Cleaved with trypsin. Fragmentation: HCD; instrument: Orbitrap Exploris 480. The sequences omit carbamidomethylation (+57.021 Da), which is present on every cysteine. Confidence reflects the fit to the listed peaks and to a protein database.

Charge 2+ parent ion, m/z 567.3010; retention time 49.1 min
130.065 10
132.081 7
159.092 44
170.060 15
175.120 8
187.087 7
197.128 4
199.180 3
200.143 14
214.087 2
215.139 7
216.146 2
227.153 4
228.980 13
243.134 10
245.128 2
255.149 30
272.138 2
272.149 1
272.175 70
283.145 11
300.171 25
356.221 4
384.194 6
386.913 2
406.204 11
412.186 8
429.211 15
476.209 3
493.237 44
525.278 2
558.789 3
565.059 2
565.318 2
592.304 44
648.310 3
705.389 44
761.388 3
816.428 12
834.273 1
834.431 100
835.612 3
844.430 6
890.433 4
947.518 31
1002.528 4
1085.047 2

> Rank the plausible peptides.
WLELVSGSSR
Posterior probability: 0.90
Other candidates: WLEIVSGSSR (0.10)
The sequence fits with Ile and with Leu.

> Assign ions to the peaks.
159.092 -> imm. W, 175.120 -> y1, 215.139 -> LE-28 internal, 243.134 -> LE internal, 245.128 -> y2-17, 272.175 -> a2, 300.171 -> b2, 356.221 -> LEL internal, 406.204 -> y4, 429.211 -> b3, 476.209 -> y5-17, 493.237 -> y5, 558.789 -> prec-17^2+, 592.304 -> y6, 705.389 -> y7, 816.428 -> y8-18, 834.431 -> y8, 947.518 -> y9

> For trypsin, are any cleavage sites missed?
No site was missed.